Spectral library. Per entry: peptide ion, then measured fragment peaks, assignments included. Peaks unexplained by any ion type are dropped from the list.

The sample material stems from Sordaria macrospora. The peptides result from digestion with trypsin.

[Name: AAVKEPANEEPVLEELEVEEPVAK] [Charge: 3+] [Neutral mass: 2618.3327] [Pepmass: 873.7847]
[215.139, 88] (int(LE-CO)); [218.149, 203] (y2); [243.133, 192] (int(LE));
[259.092, 107] (int(EE)); [268.165, 58] (int(PVA)); [310.211, 96] (int(PVL));
[354.165, 72] (int(LEE-H2O)); [372.177, 144] (int(LEE)); [414.271, 850] (y4);
[439.254, 178] (int(EPVL)); [499.287, 187] (b5); [525.301, 118] (y5-H2O);
[541.226, 118] (int(PANEE)); [543.314, 269] (y5); [568.301, 150] (int(PVLEE));
[654.342, 67] (y6-H2O); [672.356, 394] (y6); [771.424, 508] (y7);
[781.415, 109] (b8); [900.466, 636] (y8); [910.461, 256] (b9);
[1013.553, 456] (y9); [1022.476, 118] (b10-NH3); [1039.504, 999] (b10);
[1136.552, 193] (b11); [1142.594, 361] (y10); [1235.623, 540] (b12);
[1271.638, 377] (y11); [1384.716, 353] (y12)
Est. probability: 0.99

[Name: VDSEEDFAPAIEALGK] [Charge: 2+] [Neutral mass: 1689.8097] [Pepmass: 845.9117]
[120.080, 42] (imm(F)); [169.097, 49] (int(AP)); [187.107, 49] (a2);
[189.087, 39] (int(SE-CO)); [199.071, 45] (int(SE-H2O)); [203.067, 33] (int(DS));
[204.134, 105] (y2); [215.102, 141] (b2); [217.082, 140] (int(SE));
[259.092, 33] (int(EE)); [282.181, 36] (int(PAI)); [284.123, 62] (b3-H2O);
[302.134, 67] (b3); [317.218, 59] (y3); [346.123, 63] (int(SEE));
[388.255, 126] (y4); [411.222, 69] (int(PAIE)); [413.166, 75] (b4-H2O);
[461.150, 120] (int(DSEE)); [482.260, 144] (int(PAIEA)); [517.298, 118] (y5);
[595.344, 94] (int(PAIEAL)); [630.380, 57] (y6); [675.247, 36] (b6);
[780.460, 33] (y8-H2O); [798.471, 999] (y8); [869.508, 494] (y9);
[893.344, 35] (b8); [1016.577, 274] (y10); [1131.604, 333] (y11);
[1242.634, 57] (y12-H2O); [1260.644, 191] (y12)
Est. probability: 0.99

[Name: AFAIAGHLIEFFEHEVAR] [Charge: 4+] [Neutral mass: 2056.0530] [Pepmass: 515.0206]
[157.133, 369] (int(AI-CO)); [175.118, 81] (y1); [185.128, 143] (int(AI));
[191.118, 999] (a2); [195.088, 104] (int(GH)); [219.112, 403] (b2);
[223.155, 43] (int(HL-CO)); [251.150, 48] (int(HL)); [266.125, 193] (int(AGH));
[290.148, 102] (b3); [306.166, 174] (y5²⁺); [308.169, 107] (int(GHL));
[345.225, 122] (y3); [379.208, 162] (int(IAGH)); [444.221, 44] (y7²⁺);
[474.267, 268] (b5); [509.596, 131] (y12³⁺); [517.754, 91] (y8²⁺);
[528.603, 105] (b14³⁺); [552.283, 224] (y14³⁺); [589.980, 103] (y15³⁺);
[611.323, 370] (y5); [740.367, 235] (y6); [763.889, 73] (y12²⁺);
[887.435, 272] (y7); [1034.500, 315] (y8); [1145.525, 87] (y9-H2O);
[1163.548, 445] (y9); [1276.625, 539] (y10); [1389.711, 389] (y11);
[1654.831, 351] (y14); [1838.945, 164] (y16)
Est. probability: 0.99

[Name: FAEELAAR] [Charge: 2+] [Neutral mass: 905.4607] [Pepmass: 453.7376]
[86.097, 88] (imm(L/I)); [102.055, 35] (imm(E)); [120.081, 999] (imm(F));
[158.093, 16] (y1-NH3); [173.092, 28] (int(AE-CO)); [175.119, 102] (y1);
[191.118, 525] (a2); [201.086, 52] (int(AE)); [215.643, 12] (y4²⁺);
[219.113, 293] (b2); [229.130, 16] (y2-NH3); [241.082, 21] (int(EE-H2O));
[246.156, 54] (y2); [259.093, 26] (int(EE)); [300.168, 32] (y3-NH3);
[317.193, 175] (y3); [330.131, 28] (int(AEE)); [348.155, 36] (b3);
[430.277, 202] (y4); [541.310, 30] (y5-H2O); [559.320, 286] (y5);
[670.349, 69] (y6-H2O); [688.363, 501] (y6); [759.398, 226] (y7)
Est. probability: 0.99